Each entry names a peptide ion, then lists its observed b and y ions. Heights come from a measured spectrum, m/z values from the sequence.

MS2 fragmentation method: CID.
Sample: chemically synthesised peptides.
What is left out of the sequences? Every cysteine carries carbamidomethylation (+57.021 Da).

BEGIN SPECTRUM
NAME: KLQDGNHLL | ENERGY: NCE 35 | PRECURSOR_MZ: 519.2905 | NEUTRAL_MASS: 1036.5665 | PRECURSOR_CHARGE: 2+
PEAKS
242.186 <0.02> (b2)
245.186 <0.07> (y2)
370.245 <0.02> (b3)
382.245 <0.03> (y3)
397.201 <0.68> (b7++)
453.743 <1.00> (b8++)
455.243 <0.03> (y8++)
485.272 <0.21> (b4)
496.288 <0.03> (y4)
553.309 <0.15> (y5)
656.336 <0.03> (b6)
668.336 <0.06> (y6)
793.395 <0.29> (b7)
796.395 <0.05> (y7)
909.479 <0.10> (y8)
END SPECTRUM

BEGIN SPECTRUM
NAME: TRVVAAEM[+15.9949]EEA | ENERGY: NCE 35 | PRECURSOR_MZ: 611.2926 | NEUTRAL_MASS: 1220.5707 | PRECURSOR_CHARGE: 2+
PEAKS
219.098 <0.02> (y2)
258.156 <0.04> (b2)
348.140 <0.03> (y3)
357.224 <0.05> (b3)
437.726 <0.02> (b8++)
456.293 <0.43> (b4)
495.176 <0.13> (y4)
502.247 <0.14> (b9++)
527.330 <0.27> (b5)
566.769 <1.00> (b10++)
598.367 <0.36> (b6)
624.218 <0.09> (y5)
695.255 <0.13> (y6)
727.410 <0.23> (b7)
766.292 <0.25> (y7)
865.361 <0.04> (y8)
874.445 <0.14> (b8)
964.429 <0.04> (y9)
1003.488 <0.15> (b9)
END SPECTRUM

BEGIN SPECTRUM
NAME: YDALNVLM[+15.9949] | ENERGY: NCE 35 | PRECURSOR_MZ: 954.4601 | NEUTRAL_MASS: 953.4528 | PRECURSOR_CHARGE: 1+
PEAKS
279.098 <0.06> (b2)
350.135 <0.04> (b3)
378.206 <0.06> (y3)
463.219 <0.04> (b4)
492.249 <0.23> (y4)
577.262 <0.14> (b5)
605.333 <0.13> (y5)
676.330 <1.00> (b6)
789.414 <0.75> (b7)
END SPECTRUM

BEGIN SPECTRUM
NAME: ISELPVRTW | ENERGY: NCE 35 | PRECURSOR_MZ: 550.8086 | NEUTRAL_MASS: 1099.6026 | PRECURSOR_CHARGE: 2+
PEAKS
201.123 <0.11> (b2)
205.097 <0.19> (y1)
306.145 <0.17> (y2)
330.166 <0.28> (b3)
386.229 <0.03> (y6++)
398.240 <0.03> (b7++)
443.250 <0.43> (b4)
448.764 <0.23> (b8++)
450.751 <0.07> (y7++)
462.246 <0.17> (y3)
494.267 <0.16> (y8++)
561.314 <0.04> (y4)
639.371 <0.03> (b6)
658.367 <1.00> (y5)
771.451 <0.16> (y6)
795.472 <0.05> (b7)
896.520 <0.12> (b8)
900.494 <0.16> (y7)
987.526 <0.04> (y8)
END SPECTRUM

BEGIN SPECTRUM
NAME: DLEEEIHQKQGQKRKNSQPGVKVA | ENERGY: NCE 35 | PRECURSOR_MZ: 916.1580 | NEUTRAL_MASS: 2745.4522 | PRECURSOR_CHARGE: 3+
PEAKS
317.218 <0.08> (y3)
487.203 <0.03> (b4)
570.361 <0.18> (y6)
616.246 <0.10> (b5)
718.344 <0.05> (b12++)
729.330 <0.08> (b6)
748.936 <0.10> (y14++)
782.392 <0.10> (b13++)
785.452 <0.05> (y8)
812.966 <0.08> (y15++)
860.442 <0.05> (b14++)
866.389 <0.18> (b7)
877.013 <0.23> (y16++)
899.495 <0.08> (y9)
941.042 <0.12> (y17++)
981.511 <0.03> (b16++)
994.448 <0.10> (b8)
1009.572 <0.23> (y18++)
1025.027 <0.08> (b17++)
1027.589 <0.05> (y10)
1066.114 <0.25> (y19++)
1089.057 <0.80> (b18++)
1122.543 <0.10> (b9)
1130.635 <0.12> (y20++)
1166.094 <0.18> (b20++)
1195.157 <0.15> (y21++)
1215.628 <1.00> (b21++)
1250.601 <0.08> (b10)
1259.678 <0.10> (y22++)
1279.675 <0.08> (b22++)
END SPECTRUM

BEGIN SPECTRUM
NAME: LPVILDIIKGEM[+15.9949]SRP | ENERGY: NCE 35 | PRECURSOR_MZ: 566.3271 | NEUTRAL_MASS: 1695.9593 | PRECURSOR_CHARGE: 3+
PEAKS
211.144 <0.06> (b2)
310.213 <0.10> (b3)
410.703 <0.08> (y7++)
423.297 <0.06> (b4)
467.245 <0.06> (y8++)
506.239 <0.04> (y4)
523.787 <0.14> (y9++)
536.381 <0.04> (b5)
581.300 <0.24> (y10++)
637.842 <0.47> (y11++)
651.408 <0.06> (b6)
692.303 <0.14> (y6)
694.384 <0.69> (y12++)
743.919 <1.00> (y13++)
764.492 <0.06> (b7)
791.455 <0.08> (b14++)
792.445 <0.20> (y14++)
820.398 <0.04> (y7)
877.576 <0.02> (b8)
END SPECTRUM

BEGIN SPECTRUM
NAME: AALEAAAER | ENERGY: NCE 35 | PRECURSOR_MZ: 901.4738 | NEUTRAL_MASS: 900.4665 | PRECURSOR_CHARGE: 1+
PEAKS
304.162 <0.01> (y2)
375.199 <0.03> (y3)
385.208 <0.07> (b4)
446.236 <0.06> (y4)
456.245 <0.10> (b5)
517.273 <1.00> (y5)
527.282 <0.17> (b6)
598.320 <0.14> (b7)
646.315 <0.04> (y6)
727.362 <0.10> (b8)
759.400 <0.08> (y7)
830.437 <0.04> (y8)
END SPECTRUM

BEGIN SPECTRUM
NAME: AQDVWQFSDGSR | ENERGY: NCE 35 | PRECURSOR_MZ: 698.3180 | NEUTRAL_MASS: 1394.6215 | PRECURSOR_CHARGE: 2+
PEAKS
200.103 <0.03> (b2)
262.151 <0.02> (y2)
315.130 <0.27> (b3)
319.172 <0.12> (y3)
414.198 <0.25> (b4)
434.199 <0.17> (y4)
491.723 <0.02> (y8++)
521.231 <0.35> (y5)
598.770 <0.03> (y10++)
600.278 <0.25> (b5)
662.799 <0.03> (y11++)
668.300 <0.55> (y6)
728.336 <0.18> (b6)
796.358 <0.46> (y7)
875.405 <0.15> (b7)
962.437 <0.08> (b8)
982.438 <1.00> (y8)
1077.464 <0.07> (b9)
1081.506 <0.14> (y9)
1134.485 <0.01> (b10)
1196.533 <0.34> (y10)
1221.517 <0.03> (b11)
END SPECTRUM

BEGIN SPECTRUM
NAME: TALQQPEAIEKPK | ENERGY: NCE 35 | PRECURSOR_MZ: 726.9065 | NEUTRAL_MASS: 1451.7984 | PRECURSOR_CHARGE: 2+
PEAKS
244.166 <0.05> (y2)
286.176 <0.04> (b3)
372.261 <0.06> (y3)
414.235 <0.06> (b4)
456.263 <0.02> (y8++)
501.303 <0.05> (y4)
542.293 <0.11> (b5)
584.322 <0.07> (y10++)
614.387 <0.05> (y5)
640.864 <0.31> (y11++)
653.854 <0.01> (b12++)
676.383 <0.04> (y12++)
685.424 <0.06> (y6)
768.389 <0.01> (b7)
814.467 <0.03> (y7)
839.426 <0.02> (b8)
911.520 <1.00> (y8)
952.510 <0.05> (b9)
1039.578 <0.22> (y9)
1081.552 <0.06> (b10)
1167.637 <0.07> (y10)
1209.647 <0.04> (b11)
1280.721 <0.01> (y11)
END SPECTRUM